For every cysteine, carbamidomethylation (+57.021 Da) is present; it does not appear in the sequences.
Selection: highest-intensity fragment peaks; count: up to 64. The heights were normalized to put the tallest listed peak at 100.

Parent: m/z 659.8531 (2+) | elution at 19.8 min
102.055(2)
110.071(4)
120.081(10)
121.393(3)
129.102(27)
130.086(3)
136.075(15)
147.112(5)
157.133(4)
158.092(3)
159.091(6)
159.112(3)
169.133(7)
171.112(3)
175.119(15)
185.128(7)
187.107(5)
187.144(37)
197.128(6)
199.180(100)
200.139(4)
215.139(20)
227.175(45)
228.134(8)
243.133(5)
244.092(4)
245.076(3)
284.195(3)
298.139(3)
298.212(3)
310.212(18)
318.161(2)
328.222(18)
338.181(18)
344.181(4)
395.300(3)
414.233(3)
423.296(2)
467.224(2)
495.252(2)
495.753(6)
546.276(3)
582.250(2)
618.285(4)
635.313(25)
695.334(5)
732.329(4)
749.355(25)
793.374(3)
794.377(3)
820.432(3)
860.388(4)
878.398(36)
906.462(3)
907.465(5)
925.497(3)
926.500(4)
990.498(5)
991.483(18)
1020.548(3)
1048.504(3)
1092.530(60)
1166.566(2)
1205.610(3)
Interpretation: IITIENPAEYR
Reliability: 0.99
PTMs: none
Precursor error: -0.9 ppm
Backbone bonds with an ion: 9 of 10
From protein: Type II secretion system protein E (Cthe_0629, A3DD35)
Position in protein: 256-266
Protein's organism: Acetivibrio thermocellus
Interpreted peaks:
102.055(2) (E immonium)
110.071(4) (unassigned)
120.081(10) (unassigned)
121.393(3) (unassigned)
129.102(27) (unassigned)
130.086(3) (unassigned)
136.075(15) (Y immonium)
147.112(5) (unassigned)
157.133(4) (unassigned)
158.092(3) (y1-NH3)
159.091(6) (unassigned)
159.112(3) (unassigned)
169.133(7) (unassigned)
171.112(3) (unassigned)
175.119(15) (y1)
185.128(7) (unassigned)
187.107(5) (unassigned)
187.144(37) (IT-CO internal)
197.128(6) (IT-H2O internal)
199.180(100) (a2)
200.139(4) (unassigned)
215.139(20) (IT internal)
227.175(45) (b2)
228.134(8) (unassigned)
243.133(5) (IE internal)
244.092(4) (EN internal)
245.076(3) (unassigned)
284.195(3) (unassigned)
298.139(3) (PAE internal)
298.212(3) (unassigned)
310.212(18) (b3-H2O)
318.161(2) (y5^2+)
328.222(18) (b3)
338.181(18) (y2)
344.181(4) (TIE internal)
395.300(3) (unassigned)
414.233(3) (unassigned)
423.296(2) (b4-H2O)
467.224(2) (y3)
495.252(2) (unassigned)
495.753(6) (unassigned)
546.276(3) (unassigned)
582.250(2) (unassigned)
618.285(4) (y5-NH3)
635.313(25) (y5)
695.334(5) (unassigned)
732.329(4) (y6-NH3)
749.355(25) (y6)
793.374(3) (unassigned)
794.377(3) (unassigned)
820.432(3) (unassigned)
860.388(4) (y7-H2O)
878.398(36) (y7)
906.462(3) (unassigned)
907.465(5) (unassigned)
925.497(3) (unassigned)
926.500(4) (unassigned)
990.498(5) (unassigned)
991.483(18) (y8)
1020.548(3) (unassigned)
1048.504(3) (unassigned)
1092.530(60) (y9)
1166.566(2) (unassigned)
1205.610(3) (y10)

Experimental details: Peptides were generated by digestion with trypsin. For these measurements the instrument was Q Exactive and fragmentation was done by HCD.